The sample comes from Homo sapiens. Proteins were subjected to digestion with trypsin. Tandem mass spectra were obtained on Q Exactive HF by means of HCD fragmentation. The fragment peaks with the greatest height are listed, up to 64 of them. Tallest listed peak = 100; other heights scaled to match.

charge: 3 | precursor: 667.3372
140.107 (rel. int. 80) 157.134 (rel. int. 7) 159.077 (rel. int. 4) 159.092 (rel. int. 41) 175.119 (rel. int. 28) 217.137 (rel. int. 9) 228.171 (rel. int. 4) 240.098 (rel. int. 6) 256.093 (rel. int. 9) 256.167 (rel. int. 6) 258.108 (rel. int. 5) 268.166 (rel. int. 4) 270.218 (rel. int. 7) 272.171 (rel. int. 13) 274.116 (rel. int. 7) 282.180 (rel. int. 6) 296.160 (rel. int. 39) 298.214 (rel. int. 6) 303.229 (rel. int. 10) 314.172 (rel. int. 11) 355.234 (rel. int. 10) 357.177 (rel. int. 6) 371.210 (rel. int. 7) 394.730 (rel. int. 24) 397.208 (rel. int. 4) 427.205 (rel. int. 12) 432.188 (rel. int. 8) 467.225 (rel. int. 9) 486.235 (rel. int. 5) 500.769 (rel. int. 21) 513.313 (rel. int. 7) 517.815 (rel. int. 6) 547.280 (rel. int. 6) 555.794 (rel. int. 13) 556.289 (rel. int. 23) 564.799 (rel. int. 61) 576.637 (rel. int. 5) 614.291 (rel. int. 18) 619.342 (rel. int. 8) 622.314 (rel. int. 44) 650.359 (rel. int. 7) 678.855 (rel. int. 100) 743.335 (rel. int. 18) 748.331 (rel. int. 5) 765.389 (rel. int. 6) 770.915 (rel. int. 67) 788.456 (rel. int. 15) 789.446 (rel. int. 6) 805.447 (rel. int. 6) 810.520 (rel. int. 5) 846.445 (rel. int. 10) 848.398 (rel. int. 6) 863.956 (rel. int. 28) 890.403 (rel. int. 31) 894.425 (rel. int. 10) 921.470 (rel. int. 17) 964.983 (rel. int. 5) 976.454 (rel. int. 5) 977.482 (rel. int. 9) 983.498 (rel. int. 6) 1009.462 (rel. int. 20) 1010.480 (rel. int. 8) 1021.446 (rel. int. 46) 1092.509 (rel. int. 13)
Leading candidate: ASDWK[+56.0262]LDQPDWTGRLR
Confidence in the match: 0.90
Modifications: propionylation on K5
Chemical formula: C89H134N26O27
Calculated monoisotopic mass: 1998.9912 Da
Precursor mass error: -0.7 ppm
Bonds covered: 10 of 15
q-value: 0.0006
Neutral mass: 1998.990 Da
Order not fixed by the main ion series: P9-D10, W11-L15
Assigned peaks:
140.107 (rel. int. 80)[unknown] 157.134 (rel. int. 7)[unknown] 159.077 (rel. int. 4)[b2] 159.092 (rel. int. 41)[Imm-W] 175.119 (rel. int. 28)[y1] 217.137 (rel. int. 9)[unknown] 228.171 (rel. int. 4)[unknown] 240.098 (rel. int. 6)[unknown] 256.093 (rel. int. 9)[b3-H2O] 256.167 (rel. int. 6)[unknown] 258.108 (rel. int. 5)[unknown] 268.166 (rel. int. 4)[unknown] 270.218 (rel. int. 7)[internal-K[+56.0262]L-CO] 272.171 (rel. int. 13)[unknown] 274.116 (rel. int. 7)[unknown] 282.180 (rel. int. 6)[unknown] 296.160 (rel. int. 39)[unknown] 298.214 (rel. int. 6)[internal-K[+56.0262]L] 303.229 (rel. int. 10)[unknown] 314.172 (rel. int. 11)[unknown] 355.234 (rel. int. 10)[unknown] 357.177 (rel. int. 6)[internal-LDQ] 371.210 (rel. int. 7)[internal-WK[+56.0262]] 394.730 (rel. int. 24)[y6 2+] 397.208 (rel. int. 4)[unknown] 427.205 (rel. int. 12)[unknown] 432.188 (rel. int. 8)[unknown] 467.225 (rel. int. 9)[unknown] 486.235 (rel. int. 5)[internal-DWK[+56.0262]] 500.769 (rel. int. 21)[y8 2+] 513.313 (rel. int. 7)[unknown] 517.815 (rel. int. 6)[unknown] 547.280 (rel. int. 6)[unknown] 555.794 (rel. int. 13)[y9-H2O 2+] 556.289 (rel. int. 23)[y9-NH3 2+] 564.799 (rel. int. 61)[y9 2+] 576.637 (rel. int. 5)[unknown] 614.291 (rel. int. 18)[unknown] 619.342 (rel. int. 8)[unknown] 622.314 (rel. int. 44)[y10 2+] 650.359 (rel. int. 7)[unknown] 678.855 (rel. int. 100)[y11 2+] 743.335 (rel. int. 18)[unknown] 748.331 (rel. int. 5)[unknown] 765.389 (rel. int. 6)[unknown] 770.915 (rel. int. 67)[y12 2+] 788.456 (rel. int. 15)[y6] 789.446 (rel. int. 6)[unknown] 805.447 (rel. int. 6)[unknown] 810.520 (rel. int. 5)[unknown] 846.445 (rel. int. 10)[unknown] 848.398 (rel. int. 6)[b14-NH3 2+] 863.956 (rel. int. 28)[y13 2+] 890.403 (rel. int. 31)[unknown] 894.425 (rel. int. 10)[unknown] 921.470 (rel. int. 17)[y14 2+] 964.983 (rel. int. 5)[y15 2+] 976.454 (rel. int. 5)[unknown] 977.482 (rel. int. 9)[unknown] 983.498 (rel. int. 6)[y8-NH3] 1009.462 (rel. int. 20)[unknown] 1010.480 (rel. int. 8)[unknown] 1021.446 (rel. int. 46)[unknown] 1092.509 (rel. int. 13)[unknown]